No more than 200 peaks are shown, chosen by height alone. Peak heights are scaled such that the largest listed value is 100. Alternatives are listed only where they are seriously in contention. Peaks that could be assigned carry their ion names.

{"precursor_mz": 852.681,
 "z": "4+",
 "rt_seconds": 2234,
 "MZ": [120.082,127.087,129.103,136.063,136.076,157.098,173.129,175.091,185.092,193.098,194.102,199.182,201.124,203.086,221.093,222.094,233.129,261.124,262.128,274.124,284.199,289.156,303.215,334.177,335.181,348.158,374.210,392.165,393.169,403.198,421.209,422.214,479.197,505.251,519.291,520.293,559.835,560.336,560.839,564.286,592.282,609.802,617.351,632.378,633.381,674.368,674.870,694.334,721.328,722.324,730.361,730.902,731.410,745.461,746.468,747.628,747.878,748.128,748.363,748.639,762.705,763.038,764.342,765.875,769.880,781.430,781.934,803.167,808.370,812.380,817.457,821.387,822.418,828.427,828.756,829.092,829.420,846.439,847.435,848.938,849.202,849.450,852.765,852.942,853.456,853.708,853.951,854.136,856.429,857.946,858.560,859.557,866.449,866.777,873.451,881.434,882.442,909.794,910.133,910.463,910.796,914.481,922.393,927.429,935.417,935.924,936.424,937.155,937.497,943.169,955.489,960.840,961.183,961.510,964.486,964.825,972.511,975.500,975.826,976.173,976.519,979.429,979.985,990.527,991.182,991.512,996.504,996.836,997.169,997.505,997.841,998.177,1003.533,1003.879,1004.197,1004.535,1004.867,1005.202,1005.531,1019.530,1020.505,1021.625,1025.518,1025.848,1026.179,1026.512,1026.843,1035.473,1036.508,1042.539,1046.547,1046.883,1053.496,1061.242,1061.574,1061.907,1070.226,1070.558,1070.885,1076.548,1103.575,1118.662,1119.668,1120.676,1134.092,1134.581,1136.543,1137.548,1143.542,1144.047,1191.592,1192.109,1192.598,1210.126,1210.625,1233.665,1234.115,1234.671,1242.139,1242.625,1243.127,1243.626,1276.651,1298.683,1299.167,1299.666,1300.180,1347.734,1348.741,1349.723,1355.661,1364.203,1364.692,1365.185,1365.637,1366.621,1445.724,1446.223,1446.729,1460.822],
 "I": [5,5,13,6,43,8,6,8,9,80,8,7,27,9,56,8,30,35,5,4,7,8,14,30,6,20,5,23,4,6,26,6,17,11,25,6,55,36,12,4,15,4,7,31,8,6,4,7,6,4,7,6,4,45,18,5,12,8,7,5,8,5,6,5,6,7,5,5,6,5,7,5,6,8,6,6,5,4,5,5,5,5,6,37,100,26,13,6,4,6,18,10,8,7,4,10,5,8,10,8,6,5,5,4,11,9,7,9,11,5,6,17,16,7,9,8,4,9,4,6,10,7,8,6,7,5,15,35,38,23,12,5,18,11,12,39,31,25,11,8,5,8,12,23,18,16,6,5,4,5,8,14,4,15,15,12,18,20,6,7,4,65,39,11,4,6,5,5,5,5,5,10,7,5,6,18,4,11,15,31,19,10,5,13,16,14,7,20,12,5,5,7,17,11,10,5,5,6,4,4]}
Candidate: no confident match
Precursor neutral mass: 3406.695 Da

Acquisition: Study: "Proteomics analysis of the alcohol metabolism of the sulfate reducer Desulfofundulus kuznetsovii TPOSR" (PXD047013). The sample derives from Desulfofundulus sp. TPOSR. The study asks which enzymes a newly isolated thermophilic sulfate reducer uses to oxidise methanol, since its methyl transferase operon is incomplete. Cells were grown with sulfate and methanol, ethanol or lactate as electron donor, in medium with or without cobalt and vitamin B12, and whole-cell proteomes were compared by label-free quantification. Experimental condition: strain: TPOSR (DSM 110707); genome: GCF_011393055.1; material: cells; treatment: lactate (20 mM) as electron donor; time: mid-exponential phase. Digestion was done with trypsin. How were the spectra acquired? On Orbitrap Exploris 480, using HCD.